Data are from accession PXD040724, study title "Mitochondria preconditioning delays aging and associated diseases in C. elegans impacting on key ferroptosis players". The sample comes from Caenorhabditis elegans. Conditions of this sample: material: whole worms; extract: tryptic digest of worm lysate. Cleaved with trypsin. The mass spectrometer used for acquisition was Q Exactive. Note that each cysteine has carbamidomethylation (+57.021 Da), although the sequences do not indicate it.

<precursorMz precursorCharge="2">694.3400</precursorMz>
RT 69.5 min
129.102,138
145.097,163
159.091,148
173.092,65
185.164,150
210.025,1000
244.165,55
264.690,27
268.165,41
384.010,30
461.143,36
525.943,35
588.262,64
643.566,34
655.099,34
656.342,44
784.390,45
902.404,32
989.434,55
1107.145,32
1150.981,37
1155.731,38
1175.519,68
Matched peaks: 656.342 [y6] | 902.404 [y8] | 989.434 [y9] | 1175.519 [y10] | 588.262 [y10^2] | 185.164 [a2] | 159.091 [imm W]
Likeliest peptide: IVWSDMSGHSIR (90%)
Calculated monoisotopic mass: 1386.6714 Da
Mass error: -4.3 ppm
Matched intensity: 24%
Protein: Nidogen (nid-1, Q93791)
Organism: Caenorhabditis elegans